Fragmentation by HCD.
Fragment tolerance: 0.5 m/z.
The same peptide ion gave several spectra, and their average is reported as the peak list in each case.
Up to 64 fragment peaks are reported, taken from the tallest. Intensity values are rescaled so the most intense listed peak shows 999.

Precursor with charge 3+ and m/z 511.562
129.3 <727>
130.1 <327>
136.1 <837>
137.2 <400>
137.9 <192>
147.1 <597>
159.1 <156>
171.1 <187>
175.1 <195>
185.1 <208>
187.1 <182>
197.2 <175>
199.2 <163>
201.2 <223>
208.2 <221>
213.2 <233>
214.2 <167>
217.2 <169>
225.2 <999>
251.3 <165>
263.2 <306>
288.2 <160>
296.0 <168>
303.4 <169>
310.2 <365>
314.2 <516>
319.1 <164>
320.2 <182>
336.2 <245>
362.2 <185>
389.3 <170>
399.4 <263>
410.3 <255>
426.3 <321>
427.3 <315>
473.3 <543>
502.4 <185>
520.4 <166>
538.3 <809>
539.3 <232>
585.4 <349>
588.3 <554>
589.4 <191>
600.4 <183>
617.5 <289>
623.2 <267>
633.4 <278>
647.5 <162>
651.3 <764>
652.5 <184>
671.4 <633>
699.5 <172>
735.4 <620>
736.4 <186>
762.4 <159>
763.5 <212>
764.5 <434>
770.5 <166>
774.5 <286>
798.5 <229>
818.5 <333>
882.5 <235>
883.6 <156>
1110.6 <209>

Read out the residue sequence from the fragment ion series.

The precursor ion at m/z 511.562 carries charge 3+, so its neutral mass is 1531.664 Da.

Starting from water plus a proton (19.018), the y series reads from the C-terminus:
y1 147.1: +128.1 = K/Q
y2 310.2: +163.1 = Y
y3 473.3: +163.1 = Y
y4 588.3: +115.0 = D
y5 735.4: +147.1 = possibly F, or M(+15.99)
y6 882.5: +147.1 = F
y8 1110.6: +228.1 = a gap (could be D + L/I, or E + V, or M + P, or N + N, in either order)
Beyond the last y ion, up to the whole peptide (MH+): 422.1 = a gap, left open

b ions in order from the N-terminus, measured from a proton (1.007):
b2 225.2: +224.2 = a gap (could be H + S, in either order)
b ion 538.3: +313.1 = a gap, left open
b ion 651.3: +113.0 = L/I
b ion 798.5: +147.2 = F

Between the cleavages of b 225.2 and y 1110.6, by the precursor mass: 197.9 = a gap (could be P + T, or V + V, in either order)
Between the cleavages of b 538.3 and y 1110.6, by the precursor mass: 115.2 = D

The steps fix <224.2><197.9>DLF<147.1>DYY(K/Q), where a mass stands for residues that they leave open. Each L may be isoleucine.

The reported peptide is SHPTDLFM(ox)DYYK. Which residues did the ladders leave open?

SH accounts for the 224.2 gap (calc. 224.091).
PT accounts for the 197.9 gap (calc. 198.100).
M(ox) accounts for the 147.1 gap (calc. 147.035).
Calculated mass 1531.665 Da; observed 1531.664 Da.

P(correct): 0.99
Fragment assignments: imm(Y) = 136.1, y1 = 147.1, a2 = 197.2, b2 = 225.2, y2 = 310.2, y3 = 473.3, b5-18 = 520.4, b5 = 538.3, b5 M+1 = 539.3, y4 = 588.3, y4 M+1 = 589.4, b6 = 651.3, b6 M+1 = 652.5, y5 = 735.4, y5 M+1 = 736.4, b7 = 798.5, y6 = 882.5, y6 M+1 = 883.6, y8 = 1110.6